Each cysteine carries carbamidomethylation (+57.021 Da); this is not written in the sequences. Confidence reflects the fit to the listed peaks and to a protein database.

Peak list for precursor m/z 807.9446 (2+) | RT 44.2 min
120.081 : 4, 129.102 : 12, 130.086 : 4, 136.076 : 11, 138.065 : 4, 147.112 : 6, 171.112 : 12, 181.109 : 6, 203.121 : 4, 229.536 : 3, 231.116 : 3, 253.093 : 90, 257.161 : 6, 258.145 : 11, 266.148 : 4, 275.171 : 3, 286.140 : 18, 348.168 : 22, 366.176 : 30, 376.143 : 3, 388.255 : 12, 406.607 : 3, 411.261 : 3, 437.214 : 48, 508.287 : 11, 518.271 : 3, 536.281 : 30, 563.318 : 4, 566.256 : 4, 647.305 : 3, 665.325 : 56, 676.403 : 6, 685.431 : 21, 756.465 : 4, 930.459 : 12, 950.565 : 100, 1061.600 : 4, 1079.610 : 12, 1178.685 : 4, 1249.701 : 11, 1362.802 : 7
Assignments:
y9: 950.565
b2: 253.093
b6: 665.325
b4: 437.214
b5: 536.281
b3: 366.176
b3-H2O: 348.168
y6: 685.431
internal-AV: 171.112
y10: 1079.610
y3: 388.255
y1-H2O: 129.102
b9: 930.459
a5: 508.287
y12: 1249.701
y2-NH3: 258.145
y13: 1362.802
y1: 147.112
y2-H2O: 257.161
y11: 1178.685
internal-PPA: 266.148
y1-NH3: 130.086
internal-PPAPTV: 563.318
y7: 756.465
y10-H2O: 1061.600
b6-H2O: 647.305
b5-H2O: 518.271
internal-PTVL: 411.261
y2: 275.171
Putative peptide: HDLAVEPPAPTVLQK
Certainty: very high, 99%
Mods: none
Share of listed intensity explained: 89%
Bond coverage: 10 of 14
Protein match: Phosphopentomutase (deoB, P0A6K8)
Organism: Escherichia coli
Neutral mass: 1613.875 Da

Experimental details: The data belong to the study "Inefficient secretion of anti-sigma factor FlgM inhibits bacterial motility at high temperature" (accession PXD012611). Origin (species): Escherichia coli. Sample conditions: run type: fraction series; material: cells; pool: peptides of all growth temperatures (37°C and 42°C); extract: high pH reversed-phase peptide fraction. Enzyme: trypsin. The mass spectrometer used for acquisition was Q Exactive.